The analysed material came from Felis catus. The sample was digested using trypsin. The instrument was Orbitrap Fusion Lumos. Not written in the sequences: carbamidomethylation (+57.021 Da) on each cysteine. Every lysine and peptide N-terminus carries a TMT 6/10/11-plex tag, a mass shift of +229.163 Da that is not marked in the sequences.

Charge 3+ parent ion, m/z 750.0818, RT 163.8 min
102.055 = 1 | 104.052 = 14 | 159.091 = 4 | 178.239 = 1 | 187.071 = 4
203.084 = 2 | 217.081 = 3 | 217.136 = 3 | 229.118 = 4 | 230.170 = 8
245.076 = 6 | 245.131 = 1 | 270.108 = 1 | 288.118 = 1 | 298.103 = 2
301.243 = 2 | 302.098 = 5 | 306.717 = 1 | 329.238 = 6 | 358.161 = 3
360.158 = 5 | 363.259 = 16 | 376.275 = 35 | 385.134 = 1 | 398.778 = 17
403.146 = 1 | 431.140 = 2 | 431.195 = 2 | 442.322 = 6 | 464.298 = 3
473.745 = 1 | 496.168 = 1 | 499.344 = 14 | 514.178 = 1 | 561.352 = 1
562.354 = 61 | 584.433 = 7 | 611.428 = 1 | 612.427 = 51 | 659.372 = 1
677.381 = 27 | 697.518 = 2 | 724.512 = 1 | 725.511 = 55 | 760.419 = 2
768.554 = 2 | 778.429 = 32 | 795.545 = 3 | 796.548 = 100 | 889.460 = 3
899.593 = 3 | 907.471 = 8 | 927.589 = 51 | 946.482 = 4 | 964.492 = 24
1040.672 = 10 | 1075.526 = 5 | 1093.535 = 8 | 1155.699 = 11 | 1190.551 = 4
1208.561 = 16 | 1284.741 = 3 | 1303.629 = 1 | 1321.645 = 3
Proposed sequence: VLGILAMIDEGETDWK [99%]
Molecular formula: C96[13C]8H168N20[15N]2O30S
Theoretical neutral mass: 2247.2227 Da
Precursor mass error: +0.4 ppm
Share of listed intensity explained: 92%
Bonds covered: 15 of 15
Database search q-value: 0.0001
Protein: inorganic diphosphatase (PPA1, A0ABI7YW96)
Position in protein: 140-155
Precursor neutral mass: 2247.224 Da
Stretches of unproven order: none
Explained peaks: 102.06 (Imm-E), 104.05 (Imm-M), 159.09 (Imm-W), 187.07 (int. EG), 203.08 (int. AM), 217.08 (int. TD), 217.14 (int. MI-CO), 229.12 (int. ID), 230.17 (whole tag), 245.08 (int. DE), 245.13 (int. MI), 270.11 (int. GET-H2O), 288.12 (int. GET), 301.24 (a1), 302.10 (int. DEG), 329.24 (b1), 358.16 (int. IDE), 360.16 (int. MID), 376.28 (y1), 403.15 (int. GETD), 431.14 (int. DEGE), 431.20 (int. AMID), 442.32 (b2), 473.75 (y6-H2O++), 499.34 (b3), 562.35 (y2), 584.43 (a4), 612.43 (b4), 659.37 (y3-H2O), 677.38 (y3), 697.52 (a5), 725.51 (b5), 760.42 (y4-H2O), 768.55 (a6), 778.43 (y4), 796.55 (b6), 889.46 (y5-H2O), 899.59 (a7), 907.47 (y5), 927.59 (b7), 946.48 (y6-H2O), 964.49 (y6), 1040.67 (b8), 1075.53 (y7-H2O), 1093.54 (y7), 1155.70 (b9), 1190.55 (y8-H2O), 1208.56 (y8), 1284.74 (b10), 1303.63 (y9-H2O), 1321.65 (y9)